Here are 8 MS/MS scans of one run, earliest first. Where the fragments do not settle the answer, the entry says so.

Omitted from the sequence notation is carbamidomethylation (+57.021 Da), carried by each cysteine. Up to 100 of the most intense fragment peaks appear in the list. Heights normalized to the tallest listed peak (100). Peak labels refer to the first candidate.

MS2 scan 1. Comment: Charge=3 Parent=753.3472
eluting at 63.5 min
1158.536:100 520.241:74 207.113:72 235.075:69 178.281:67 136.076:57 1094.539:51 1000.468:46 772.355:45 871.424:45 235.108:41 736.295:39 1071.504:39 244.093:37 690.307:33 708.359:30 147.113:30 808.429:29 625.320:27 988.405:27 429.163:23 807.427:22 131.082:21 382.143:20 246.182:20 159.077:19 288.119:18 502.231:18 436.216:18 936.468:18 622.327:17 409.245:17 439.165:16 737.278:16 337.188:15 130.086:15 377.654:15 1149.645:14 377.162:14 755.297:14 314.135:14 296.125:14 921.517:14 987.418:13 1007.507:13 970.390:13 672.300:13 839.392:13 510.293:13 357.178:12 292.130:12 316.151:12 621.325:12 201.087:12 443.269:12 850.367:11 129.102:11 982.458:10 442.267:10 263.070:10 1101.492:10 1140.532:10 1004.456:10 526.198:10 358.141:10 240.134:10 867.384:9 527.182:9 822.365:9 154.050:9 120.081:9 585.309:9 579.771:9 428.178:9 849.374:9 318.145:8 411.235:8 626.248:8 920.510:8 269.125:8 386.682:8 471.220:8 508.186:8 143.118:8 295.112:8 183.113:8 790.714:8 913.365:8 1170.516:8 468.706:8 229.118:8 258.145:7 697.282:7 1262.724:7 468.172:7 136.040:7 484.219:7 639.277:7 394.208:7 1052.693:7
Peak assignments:
129.10: y1-18
130.09: y1-17
136.08: immonium Y
147.11: y1
207.11: a2
235.11: b2
240.13: GIS-18 internal
246.18: y2
258.15: GIS internal
269.13: NGP internal
288.12: SAE internal
296.13: PSE-18 internal
314.14: PSE internal
386.68: y6(2+)
409.25: y3
428.18: PSEN internal
436.22: y7(2+)
510.29: y4
527.18: M[+15.9949]DTY internal
579.77: y10(2+)
625.32: y5
708.36: y6-64
772.36: y6
807.43: y7-64
871.42: y7
913.37: b9-17
936.47: y8-64
970.39: b10-17
982.46: y8-18
987.42: b10
1000.47: y8
1007.51: y9-64
1071.50: y9
1094.54: y10-64
1140.53: y10-18
1158.54: y10
1170.52: b12-17
Rank 1: YAPSENGPNGISAEVM[+15.9949]DTYVK
Assignment confidence: 99%
Not ruled out: n/a

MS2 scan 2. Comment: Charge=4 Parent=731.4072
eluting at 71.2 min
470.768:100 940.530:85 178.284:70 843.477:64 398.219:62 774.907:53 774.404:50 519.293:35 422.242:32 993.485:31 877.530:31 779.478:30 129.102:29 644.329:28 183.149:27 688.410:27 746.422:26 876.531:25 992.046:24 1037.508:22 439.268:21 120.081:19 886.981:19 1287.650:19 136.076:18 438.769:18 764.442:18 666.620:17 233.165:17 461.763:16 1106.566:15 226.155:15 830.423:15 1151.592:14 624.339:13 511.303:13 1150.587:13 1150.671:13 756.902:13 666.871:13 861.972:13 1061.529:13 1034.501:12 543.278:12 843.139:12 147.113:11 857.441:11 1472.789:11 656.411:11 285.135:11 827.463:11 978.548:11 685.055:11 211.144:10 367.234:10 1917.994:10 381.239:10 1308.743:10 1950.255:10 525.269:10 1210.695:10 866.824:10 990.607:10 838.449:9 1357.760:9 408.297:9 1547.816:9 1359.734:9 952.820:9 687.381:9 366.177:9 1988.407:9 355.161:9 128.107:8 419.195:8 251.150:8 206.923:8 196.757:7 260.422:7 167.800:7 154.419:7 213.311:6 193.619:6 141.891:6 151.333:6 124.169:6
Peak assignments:
120.08: immonium F
129.10: y1-18
136.08: immonium Y
147.11: y1
183.15: PL-28 internal
211.14: PL internal
226.16: PK internal
233.17: a2
251.15: HI internal
285.14: FH internal
366.18: HID internal
398.22: b3
422.24: y7(2+)
438.77: y8-64(2+)
470.77: y8(2+)
511.30: b4
656.41: y12-64(2+)
688.41: y12(2+)
746.42: y6
774.40: b13(2+)
774.91: b13(2+) iso1
779.48: y7-64
830.42: b7
843.48: y7
876.53: y8-64
886.98: b15(2+)
940.53: y8
992.05: b17(2+)
993.49: b8
1106.57: b9
1150.67: y10
1547.82: b13
Rank 1: LFHIDFGYILGRDPKPLPPPM[+15.9949]KLNK
Assignment confidence: 90%
Not ruled out: n/a

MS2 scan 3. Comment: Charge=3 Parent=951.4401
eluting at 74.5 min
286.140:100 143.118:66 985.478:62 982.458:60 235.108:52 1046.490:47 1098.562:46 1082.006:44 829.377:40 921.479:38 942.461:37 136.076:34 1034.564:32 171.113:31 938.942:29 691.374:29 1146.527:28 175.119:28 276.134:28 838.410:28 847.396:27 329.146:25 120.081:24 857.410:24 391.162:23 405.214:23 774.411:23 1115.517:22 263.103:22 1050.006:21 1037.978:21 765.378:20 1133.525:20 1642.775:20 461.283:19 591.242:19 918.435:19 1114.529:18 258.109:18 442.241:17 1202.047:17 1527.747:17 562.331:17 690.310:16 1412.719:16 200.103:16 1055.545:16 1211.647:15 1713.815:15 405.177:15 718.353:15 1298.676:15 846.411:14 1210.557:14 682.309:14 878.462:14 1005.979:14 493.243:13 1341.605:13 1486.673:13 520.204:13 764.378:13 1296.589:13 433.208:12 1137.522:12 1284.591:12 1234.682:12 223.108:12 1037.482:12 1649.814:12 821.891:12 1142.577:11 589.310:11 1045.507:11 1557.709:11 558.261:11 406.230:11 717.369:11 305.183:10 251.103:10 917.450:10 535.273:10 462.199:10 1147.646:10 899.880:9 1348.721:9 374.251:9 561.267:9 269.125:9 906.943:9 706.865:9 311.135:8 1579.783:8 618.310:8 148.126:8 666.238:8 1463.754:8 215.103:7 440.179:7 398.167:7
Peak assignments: -
Rank 1: not identified

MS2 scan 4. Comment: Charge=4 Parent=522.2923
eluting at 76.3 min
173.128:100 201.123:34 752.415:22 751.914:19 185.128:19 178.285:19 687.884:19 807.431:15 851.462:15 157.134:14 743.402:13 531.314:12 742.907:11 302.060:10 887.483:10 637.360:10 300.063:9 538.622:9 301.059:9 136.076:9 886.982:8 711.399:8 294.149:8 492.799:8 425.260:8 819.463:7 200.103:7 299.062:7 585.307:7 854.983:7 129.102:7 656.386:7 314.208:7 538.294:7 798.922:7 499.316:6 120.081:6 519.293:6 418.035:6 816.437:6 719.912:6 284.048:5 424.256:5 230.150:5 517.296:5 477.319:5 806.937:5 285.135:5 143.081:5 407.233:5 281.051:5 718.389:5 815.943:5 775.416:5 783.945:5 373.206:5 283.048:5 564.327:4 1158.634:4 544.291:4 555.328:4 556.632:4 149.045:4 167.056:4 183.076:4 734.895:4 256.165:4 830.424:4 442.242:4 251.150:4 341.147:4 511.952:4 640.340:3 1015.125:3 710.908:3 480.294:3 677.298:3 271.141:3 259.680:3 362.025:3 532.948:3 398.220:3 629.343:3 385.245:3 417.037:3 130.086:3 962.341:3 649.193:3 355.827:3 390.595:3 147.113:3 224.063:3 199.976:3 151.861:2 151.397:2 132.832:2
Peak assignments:
120.08: immonium F
129.10: y1-18
130.09: y1-17
143.08: AA internal
147.11: y1
157.13: LA-28 internal
173.13: a2
185.13: LA internal
200.10: AQ internal
201.12: b2
230.15: y2-64
251.15: HL internal
256.17: LAA internal
271.14: AAQ internal
294.15: y2
314.21: b3
385.25: b4
407.23: y3
480.29: y4-64
544.29: y4
629.34: y16(3+)
637.36: y10(2+)
687.88: y11(2+)
719.91: y12-64(2+)
742.91: y12-18(2+)
743.40: y12-17(2+)
751.91: y12(2+)
752.42: y12(2+) iso1
783.95: y13-64(2+)
806.94: y13-18(2+)
807.43: y13-17(2+)
815.94: y13(2+)
816.44: y13(2+) iso1
819.46: y14-64(2+)
851.46: y14(2+)
854.98: y15-64(2+)
886.98: y15(2+)
887.48: y15(2+) iso1
Rank 1: SLLAAQQTFVDRLVHLM[+15.9949]K
Assignment confidence: 99%
Not ruled out: n/a

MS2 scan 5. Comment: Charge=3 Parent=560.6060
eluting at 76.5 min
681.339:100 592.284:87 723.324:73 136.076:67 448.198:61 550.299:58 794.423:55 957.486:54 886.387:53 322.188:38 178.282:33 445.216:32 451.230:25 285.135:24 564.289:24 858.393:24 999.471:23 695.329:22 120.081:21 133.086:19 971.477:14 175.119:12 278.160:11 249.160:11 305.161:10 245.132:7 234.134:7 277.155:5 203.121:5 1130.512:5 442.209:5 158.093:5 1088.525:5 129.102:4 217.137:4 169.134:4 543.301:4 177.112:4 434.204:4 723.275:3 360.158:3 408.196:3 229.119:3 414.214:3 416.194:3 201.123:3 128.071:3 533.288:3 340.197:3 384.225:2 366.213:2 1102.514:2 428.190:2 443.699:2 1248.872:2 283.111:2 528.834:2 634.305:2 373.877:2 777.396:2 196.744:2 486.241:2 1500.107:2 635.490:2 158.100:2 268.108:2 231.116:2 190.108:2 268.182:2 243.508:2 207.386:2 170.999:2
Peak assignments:
120.08: immonium F
136.08: immonium Y
158.09: y1-17
175.12: y1
201.12: VE-28 internal
203.12: MV-28 internal
217.14: LM-28 internal
229.12: VE internal
231.12: MV internal
245.13: LM internal
249.16: YL-28 internal
277.16: YL internal
305.16: y2-17
322.19: y2
360.16: MVE internal
408.20: MYL internal
428.19: b4-17
434.20: y3-17
443.70: b7(2+)
445.22: b4
451.23: y3
550.30: y4
564.29: a5
592.28: b5
681.34: y5
695.33: a6
723.32: b6
777.40: y6-17
794.42: y6
858.39: a7
886.39: b7
957.49: y7
971.48: a8
999.47: b8
1088.53: y8
1102.51: a9
1130.51: b9
Rank 1: RSSNFMYLMVEFR
Assignment confidence: 99%
Not ruled out: n/a

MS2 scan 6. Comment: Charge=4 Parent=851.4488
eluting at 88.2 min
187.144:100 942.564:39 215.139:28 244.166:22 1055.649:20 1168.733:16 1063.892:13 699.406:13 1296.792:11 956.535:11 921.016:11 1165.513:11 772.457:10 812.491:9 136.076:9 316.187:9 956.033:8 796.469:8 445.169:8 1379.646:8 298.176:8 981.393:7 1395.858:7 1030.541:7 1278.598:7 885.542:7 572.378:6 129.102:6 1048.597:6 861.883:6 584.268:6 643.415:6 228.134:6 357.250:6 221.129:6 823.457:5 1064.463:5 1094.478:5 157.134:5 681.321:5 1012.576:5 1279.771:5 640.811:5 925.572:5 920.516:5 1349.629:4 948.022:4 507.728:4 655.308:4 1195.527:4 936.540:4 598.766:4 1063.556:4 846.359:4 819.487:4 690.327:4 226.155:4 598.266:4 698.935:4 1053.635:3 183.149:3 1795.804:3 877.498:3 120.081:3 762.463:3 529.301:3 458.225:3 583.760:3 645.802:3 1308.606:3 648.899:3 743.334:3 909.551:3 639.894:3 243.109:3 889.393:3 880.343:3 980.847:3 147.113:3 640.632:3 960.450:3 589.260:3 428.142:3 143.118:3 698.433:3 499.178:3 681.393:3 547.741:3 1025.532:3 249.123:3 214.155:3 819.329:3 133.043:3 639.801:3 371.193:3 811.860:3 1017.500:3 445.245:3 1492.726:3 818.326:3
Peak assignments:
120.08: immonium F
129.10: y1-18
133.04: immonium C(cam)
136.08: immonium Y
147.11: y1
187.14: a2
215.14: b2
221.13: TF-28 internal
226.16: y2-18
228.13: VQ internal
243.11: NGA internal
244.17: y2
249.12: TF internal
298.18: b3-18
316.19: b3
357.25: y3
371.19: GIEA internal
445.25: b4-18
507.73: b9-18(2+)
572.38: y5
589.26: b10-18(2+)
598.27: b10(2+)
598.77: b10(2+) iso1
639.89: y12-18(2+)
643.42: y6
645.80: b11-18(2+)
648.90: y12(2+)
681.32: b12-18(2+)
690.33: b12(2+)
698.43: y13(2+)
698.94: y13(2+) iso1
762.46: y15(2+)
772.46: y7
819.49: y16(2+)
885.54: y8
920.52: y18(2+)
942.56: y9
956.03: y19(2+)
956.54: y19(2+) iso1
980.85: y28(3+)
1012.58: y20(2+)
1055.65: y10
1063.56: y30(3+)
1063.89: y30(3+) iso1
1168.73: y11
1195.53: b10
1279.77: y12-17
1296.79: y12
1308.61: b11
1379.65: b12
1395.86: y13
1492.73: b13
Rank 1: TLTFCQGSHYLAIASDNGAVQLLGIEASKLPK
Assignment confidence: 99%
Not ruled out: n/a

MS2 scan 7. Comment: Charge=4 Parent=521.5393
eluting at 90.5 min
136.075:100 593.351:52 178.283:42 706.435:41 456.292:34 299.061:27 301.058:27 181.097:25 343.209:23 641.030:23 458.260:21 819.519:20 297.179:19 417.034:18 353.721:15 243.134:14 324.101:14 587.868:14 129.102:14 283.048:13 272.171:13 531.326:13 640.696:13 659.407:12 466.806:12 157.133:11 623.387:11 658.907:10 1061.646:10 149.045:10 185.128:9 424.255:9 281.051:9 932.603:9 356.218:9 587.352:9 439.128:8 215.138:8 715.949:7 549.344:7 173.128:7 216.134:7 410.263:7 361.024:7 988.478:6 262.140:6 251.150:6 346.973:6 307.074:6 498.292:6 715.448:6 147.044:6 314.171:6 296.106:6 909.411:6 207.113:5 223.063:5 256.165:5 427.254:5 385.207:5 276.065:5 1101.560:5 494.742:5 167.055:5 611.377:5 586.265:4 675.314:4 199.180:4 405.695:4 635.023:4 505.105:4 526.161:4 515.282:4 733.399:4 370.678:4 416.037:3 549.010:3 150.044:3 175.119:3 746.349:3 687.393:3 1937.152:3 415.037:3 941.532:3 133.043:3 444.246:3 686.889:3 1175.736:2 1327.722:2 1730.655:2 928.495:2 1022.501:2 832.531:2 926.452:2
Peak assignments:
133.04: immonium C(cam)
136.08: immonium Y
157.13: LA-28 internal
175.12: y1
185.13: LA internal
215.14: LE-28 internal
216.13: SK internal
243.13: LE internal
251.15: LH internal
256.17: LAA internal
272.17: y2
276.07: CD internal
296.11: a2
297.18: y5(2+)
314.17: ALE internal
324.10: b2
343.21: y3
353.72: y6(2+)
356.22: LEL internal
385.21: AALE internal
410.26: y7(2+)
427.25: ALEL internal
439.13: b3
444.25: DSKL internal
456.29: y4
466.81: y8(2+)
526.16: b4
531.33: y9(2+)
549.01: y15(3+)
587.35: y16(3+)
587.87: y10(2+)
593.35: y5
623.39: y11(2+)
640.70: y17(3+)
641.03: y17(3+) iso1
658.91: y12(2+)
659.41: y12(2+) iso1
706.44: y6
715.45: y13(2+)
715.95: y13(2+) iso1
819.52: y7
909.41: b8
932.60: y8
1022.50: b9
1061.65: y9
Rank 1: YCDSKLAALELILHLAPR
Assignment confidence: 99%
Not ruled out: n/a

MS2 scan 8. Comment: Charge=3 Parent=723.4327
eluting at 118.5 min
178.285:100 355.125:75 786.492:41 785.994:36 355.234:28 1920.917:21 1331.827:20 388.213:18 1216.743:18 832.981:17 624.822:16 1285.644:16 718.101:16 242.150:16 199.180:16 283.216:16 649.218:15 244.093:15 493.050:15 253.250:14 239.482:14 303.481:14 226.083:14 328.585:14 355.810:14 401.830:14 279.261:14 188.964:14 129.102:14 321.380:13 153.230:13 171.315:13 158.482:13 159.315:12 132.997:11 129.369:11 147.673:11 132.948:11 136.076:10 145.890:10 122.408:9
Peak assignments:
129.10: y1-18
226.08: b2-18
244.09: b2
355.13: b3-17
355.23: QLI internal
785.99: y13(2+)
786.49: y13(2+) iso1
1216.74: y10
Rank 1: QDQLILQIISLMDKLLRK
Assignment confidence: 60%
Not ruled out: n/a

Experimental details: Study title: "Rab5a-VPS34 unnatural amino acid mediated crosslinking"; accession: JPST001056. Sample species: Homo sapiens. The sample: material: SDS-PAGE gel band of crosslinked product (~126 kDa); treatment: crosslinking with Rab5a(Q79L)-GTP carrying BrCO6K at position 84; crosslinking partner: VPS34 complex II. Cleavage enzyme: trypsin. MS used: Orbitrap Fusion Lumos.